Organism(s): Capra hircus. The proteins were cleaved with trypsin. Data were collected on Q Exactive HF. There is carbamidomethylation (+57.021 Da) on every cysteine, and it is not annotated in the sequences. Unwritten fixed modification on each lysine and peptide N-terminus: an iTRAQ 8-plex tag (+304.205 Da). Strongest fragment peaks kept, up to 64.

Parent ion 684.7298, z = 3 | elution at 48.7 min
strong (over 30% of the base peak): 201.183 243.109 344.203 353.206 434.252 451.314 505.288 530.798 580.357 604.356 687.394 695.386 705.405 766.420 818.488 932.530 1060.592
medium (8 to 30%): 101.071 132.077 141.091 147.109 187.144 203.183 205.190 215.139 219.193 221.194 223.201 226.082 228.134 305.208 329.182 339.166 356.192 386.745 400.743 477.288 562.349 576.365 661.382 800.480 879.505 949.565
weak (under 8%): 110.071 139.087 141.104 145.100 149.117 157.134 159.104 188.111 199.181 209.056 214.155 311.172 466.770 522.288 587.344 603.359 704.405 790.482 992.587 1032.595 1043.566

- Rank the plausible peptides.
  EAVTINQLLADEK
Confidence: 0.99

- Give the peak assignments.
  b3: 604.356
b4: 705.405
b4-H2O: 687.394
b2: 505.288
b1: 434.252
y4: 766.420
b5: 818.488
y1: 451.314
b7: 1060.592
b6: 932.530
internal NQ: 243.109
y2: 580.357
y3: 695.386
y5: 879.505
imm(Q): 101.071
b5-H2O: 800.480
internal IN: 228.134
internal TI-CO: 187.144
a3: 576.365
internal TI: 215.139
y2-H2O: 562.349
internal INQ: 356.192
internal TIN: 329.182
y6: 992.587
internal TIN-H2O: 311.172
b7-NH3: 1043.566
a7: 1032.595

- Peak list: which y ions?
  y1, y2, y3, y4, y5 and y6.

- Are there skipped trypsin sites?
  No missed cleavages.

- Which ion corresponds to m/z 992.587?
  m/z 992.587 is labelled y6, which refers to the last 6 residues (LLADEK), charge 1+.

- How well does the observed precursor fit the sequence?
  Calculation gives m/z 684.7314, hence an error of -2.3 ppm.